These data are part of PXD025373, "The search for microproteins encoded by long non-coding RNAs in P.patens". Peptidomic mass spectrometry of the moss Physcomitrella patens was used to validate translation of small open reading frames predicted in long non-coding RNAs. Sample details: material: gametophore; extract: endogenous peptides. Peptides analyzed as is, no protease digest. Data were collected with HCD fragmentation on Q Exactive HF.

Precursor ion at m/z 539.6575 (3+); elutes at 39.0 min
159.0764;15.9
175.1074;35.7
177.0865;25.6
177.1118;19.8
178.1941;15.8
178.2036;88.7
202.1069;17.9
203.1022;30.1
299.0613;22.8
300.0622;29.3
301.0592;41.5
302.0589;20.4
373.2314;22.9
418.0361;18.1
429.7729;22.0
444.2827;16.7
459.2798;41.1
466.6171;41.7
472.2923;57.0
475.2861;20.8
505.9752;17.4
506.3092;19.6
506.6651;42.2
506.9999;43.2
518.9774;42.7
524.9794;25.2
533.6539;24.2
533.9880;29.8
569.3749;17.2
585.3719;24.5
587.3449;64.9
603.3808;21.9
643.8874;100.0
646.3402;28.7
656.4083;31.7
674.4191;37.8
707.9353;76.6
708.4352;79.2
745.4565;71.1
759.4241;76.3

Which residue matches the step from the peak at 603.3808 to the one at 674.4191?
The observed gap, 71.0383, agrees with the residue mass of alanine (A), 71.0371.

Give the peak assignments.
y2 +SA at 177.0865, y5 +KVA at 475.2861, y6 +K at 603.3808, y7 +A at 674.4191, y8 +A at 745.4565, y8^2 at 373.2314, y9^2 +L at 429.7729, y12^2 +SDL at 587.3449, y13^2 +I at 643.8874, y14^2 +K at 707.9353, y14^3 at 472.2923, y15^3 +T at 505.9752, b2 +TT at 203.1022, b4 +KI at 444.2827, b6 +SD at 646.3402, b7 +L at 759.4241, y2-H2O at 159.0764, y6-H2O at 585.3719, y7-H2O at 656.4083, a2 at 175.1074, precursor-H2O^3 at 533.6539, y15^3 13C at 506.3092, precursor-H2O^3 13C at 533.9880, y14^2 13C at 708.4352

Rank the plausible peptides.
TTKISDLLAAKKVASA 99%